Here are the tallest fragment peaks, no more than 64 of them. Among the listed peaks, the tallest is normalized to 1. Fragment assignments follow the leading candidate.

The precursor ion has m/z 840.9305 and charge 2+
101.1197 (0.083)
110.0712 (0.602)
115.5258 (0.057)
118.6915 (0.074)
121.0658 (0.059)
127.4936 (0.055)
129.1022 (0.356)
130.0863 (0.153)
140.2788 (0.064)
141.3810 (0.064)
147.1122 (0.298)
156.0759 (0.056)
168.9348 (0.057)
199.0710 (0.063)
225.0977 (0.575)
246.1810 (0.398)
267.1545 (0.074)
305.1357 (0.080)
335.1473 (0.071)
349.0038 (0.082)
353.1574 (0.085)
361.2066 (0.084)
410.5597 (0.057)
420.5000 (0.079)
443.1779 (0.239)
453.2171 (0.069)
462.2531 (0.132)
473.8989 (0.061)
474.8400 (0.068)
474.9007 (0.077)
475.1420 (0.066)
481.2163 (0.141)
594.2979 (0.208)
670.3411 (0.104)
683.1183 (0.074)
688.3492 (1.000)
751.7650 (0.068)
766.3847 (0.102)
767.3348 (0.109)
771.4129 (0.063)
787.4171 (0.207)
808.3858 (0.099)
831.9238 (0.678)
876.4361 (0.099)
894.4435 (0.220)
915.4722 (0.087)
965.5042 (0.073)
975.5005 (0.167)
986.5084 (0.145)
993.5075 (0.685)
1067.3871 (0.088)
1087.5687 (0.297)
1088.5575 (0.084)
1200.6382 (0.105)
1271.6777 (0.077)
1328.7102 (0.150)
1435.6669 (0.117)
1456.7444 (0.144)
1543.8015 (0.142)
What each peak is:
110.0712	imm H
129.1022	y1-H2O
130.0863	y1-NH3
147.1122	y1
225.0977	b2
246.1810	y2
335.1473	b3-H2O
353.1574	b3
361.2066	y3
443.1779	internal PETD
453.2171	a5
462.2531	y4
481.2163	b5
594.2979	b6
670.3411	y6-H2O
688.3492	y6
766.3847	b8
787.4171	y7
831.9238	parent-H2O²⁺
876.4361	b9-H2O
894.4435	b9
915.4722	y8
975.5005	b10-H2O
986.5084	y9
993.5075	b10
1087.5687	y10
1200.6382	y11
1271.6777	y12
1328.7102	y13
1435.6669	b14
1456.7444	y14
1543.8015	y15
First choice: HSQGAITAQVPETDVK (secure, 99%)
PTMs: none | Formula: C71H117N21O26 | Theoretical neutral mass: 1679.8479 Da | Mass error: -0.8 ppm | Explained intensity: 80% | Bond coverage: 14 of 15 | Precursor neutral mass: 1679.846 Da

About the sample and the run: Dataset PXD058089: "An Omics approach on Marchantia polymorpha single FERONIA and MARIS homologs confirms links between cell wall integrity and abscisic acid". The analysed material came from Marchantia polymorpha. Experimental condition: run type: fraction series; material: thallus with rhizoids; pooled conditions: Tak-1, Tak-2, Mpfer-1, Mpmri-1; extract: strong cation exchange fractionation; fraction: SCX fraction 7. The digestion used trypsin. Run on Q Exactive Plus, fragmented with HCD.